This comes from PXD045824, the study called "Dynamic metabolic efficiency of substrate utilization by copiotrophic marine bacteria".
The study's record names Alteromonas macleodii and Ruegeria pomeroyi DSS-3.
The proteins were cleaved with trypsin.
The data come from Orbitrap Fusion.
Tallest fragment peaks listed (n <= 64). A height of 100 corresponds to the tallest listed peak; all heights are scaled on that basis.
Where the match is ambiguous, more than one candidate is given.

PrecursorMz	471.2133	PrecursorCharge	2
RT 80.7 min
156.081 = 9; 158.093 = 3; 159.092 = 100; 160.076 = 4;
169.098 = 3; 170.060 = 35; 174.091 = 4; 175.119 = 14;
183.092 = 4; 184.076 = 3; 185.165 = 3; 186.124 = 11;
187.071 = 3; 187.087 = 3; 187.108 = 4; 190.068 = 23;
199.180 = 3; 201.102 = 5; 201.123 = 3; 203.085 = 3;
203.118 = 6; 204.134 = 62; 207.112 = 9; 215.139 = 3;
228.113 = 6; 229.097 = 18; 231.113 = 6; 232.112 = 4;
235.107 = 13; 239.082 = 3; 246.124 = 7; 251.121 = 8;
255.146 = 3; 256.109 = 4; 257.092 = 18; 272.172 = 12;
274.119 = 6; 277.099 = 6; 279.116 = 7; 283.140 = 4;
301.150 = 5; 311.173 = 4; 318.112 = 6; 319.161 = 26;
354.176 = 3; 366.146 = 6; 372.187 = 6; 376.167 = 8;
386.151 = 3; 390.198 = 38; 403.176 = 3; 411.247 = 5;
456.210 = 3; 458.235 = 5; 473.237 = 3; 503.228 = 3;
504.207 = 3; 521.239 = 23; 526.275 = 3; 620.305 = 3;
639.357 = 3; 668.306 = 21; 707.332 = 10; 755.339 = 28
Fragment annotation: W immonium at 159.092 | y2-H2O at 186.124 | internal-AD at 187.071 | y4-NH3++ at 187.087 | y2-NH3 at 187.108 | internal-MA at 203.085 | y2 at 204.134 | internal-SF-CO at 207.112 | internal-SF at 235.107 | a2 at 246.124 | internal-FM-CO at 251.121 | b2-H2O at 256.109 | b2 at 274.119 | internal-FM at 279.116 | y3-H2O at 301.150 | internal-MAD at 318.112 | y3 at 319.161 | internal-SFM at 366.146 | y4-H2O at 372.187 | y4 at 390.198 | b3-H2O at 403.176 | y5-H2O at 503.228 | y5-NH3 at 504.207 | y5 at 521.239 | y6 at 668.306 | y7 at 755.339
Best match: WSFMADGK
Conf.: confident
Mods: none; Monoisotopic mass: 940.4113 Da; Precursor error: +0.8 ppm; Cleavages seen: 6 of 7; Neutral mass: 940.412 Da